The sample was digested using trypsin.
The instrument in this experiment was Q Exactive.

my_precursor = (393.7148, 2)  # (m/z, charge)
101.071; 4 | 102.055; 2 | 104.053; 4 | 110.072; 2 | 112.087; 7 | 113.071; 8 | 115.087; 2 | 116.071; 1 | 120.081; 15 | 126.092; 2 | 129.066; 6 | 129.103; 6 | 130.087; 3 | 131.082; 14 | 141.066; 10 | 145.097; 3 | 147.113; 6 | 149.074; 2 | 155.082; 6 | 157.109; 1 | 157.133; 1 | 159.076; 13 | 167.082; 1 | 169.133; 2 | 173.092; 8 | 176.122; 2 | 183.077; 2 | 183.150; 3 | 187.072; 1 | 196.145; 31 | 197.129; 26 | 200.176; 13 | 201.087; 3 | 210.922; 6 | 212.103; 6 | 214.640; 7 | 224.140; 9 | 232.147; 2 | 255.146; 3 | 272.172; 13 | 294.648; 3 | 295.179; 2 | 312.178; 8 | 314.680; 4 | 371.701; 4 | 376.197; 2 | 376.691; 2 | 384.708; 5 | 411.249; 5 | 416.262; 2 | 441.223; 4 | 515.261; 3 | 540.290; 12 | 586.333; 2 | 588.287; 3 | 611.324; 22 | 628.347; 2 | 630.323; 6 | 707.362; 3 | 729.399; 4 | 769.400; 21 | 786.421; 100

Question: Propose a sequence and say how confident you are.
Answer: GTAERPR
Est. probability: 85%
Alternative assignments: anything else 15%

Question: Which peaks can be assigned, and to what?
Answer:
parent: 786.421
y5-17: 611.324
a2: 131.082
y2: 272.172
b2: 159.076
y4-17: 540.290
b2-18: 141.066
immonium R-17: 112.087
b3-18: 212.103
parent-18(2+): 384.708
y3-17: 411.249
y6: 729.399
y5(2+): 314.680
y2-17: 255.146
b5: 515.261
immonium E: 102.055
y5: 628.347
y1-18: 157.109